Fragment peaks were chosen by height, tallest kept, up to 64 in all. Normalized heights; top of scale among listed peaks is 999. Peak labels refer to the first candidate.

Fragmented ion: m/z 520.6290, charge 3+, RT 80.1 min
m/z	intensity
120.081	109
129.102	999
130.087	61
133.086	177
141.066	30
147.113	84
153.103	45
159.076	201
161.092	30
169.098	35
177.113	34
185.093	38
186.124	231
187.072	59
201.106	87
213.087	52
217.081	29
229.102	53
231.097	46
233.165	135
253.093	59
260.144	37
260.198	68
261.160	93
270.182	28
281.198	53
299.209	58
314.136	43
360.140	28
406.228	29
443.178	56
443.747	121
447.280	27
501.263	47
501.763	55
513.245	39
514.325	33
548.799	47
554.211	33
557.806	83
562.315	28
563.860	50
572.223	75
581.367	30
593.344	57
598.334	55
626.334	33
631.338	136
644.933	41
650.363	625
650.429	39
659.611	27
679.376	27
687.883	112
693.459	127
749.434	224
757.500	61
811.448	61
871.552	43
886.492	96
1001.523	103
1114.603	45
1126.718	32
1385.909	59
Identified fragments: 593.344 y5+; 650.363 y6+; 749.434 y7+; 886.492 y8+; 443.747 y8++; 1001.523 y9+; 501.263 y9++; 1114.603 y10+; 557.806 y10++; 631.338 y11++; 687.883 y12++; 186.124 b2+; 299.209 b3+; 811.448 b7+; 406.228 b7++; 261.160 y2-H2O+; 548.799 y10-H2O++; 169.098 b2-NH3+; 281.198 b3-H2O+; 513.245 internal FLDH; 120.081 imm. F; 501.763 y9++ M+1
Putative peptide: GKIFLDHVGGTRLF, 99%
Elemental formula: C73H114N20O18; Monoisotopic mass: 1558.8620 Da; Mass error: +2.0 ppm; Share of listed intensity explained: 43%; Bonds covered: 8 of 13; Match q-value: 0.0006; Source protein: Protein yippee-like (LOC113508560, A0A7E5X4T3); Taxon: Trichoplusia ni; Measured neutral mass: 1558.865 Da; Residues the ladder does not order: G1-K2, G10-F14

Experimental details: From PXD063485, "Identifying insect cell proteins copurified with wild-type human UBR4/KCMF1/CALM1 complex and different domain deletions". Organism: Trichoplusia ni. Sample conditions: strain: High Five cells; material: purified recombinant human UBR4/KCMF1/CALM1 complex with copurified insect proteins; extract: HisTrap affinity and size-exclusion purification. enzyme=Asp-N. The spectra come from Orbitrap Exploris 480, and fragmentation was by HCD.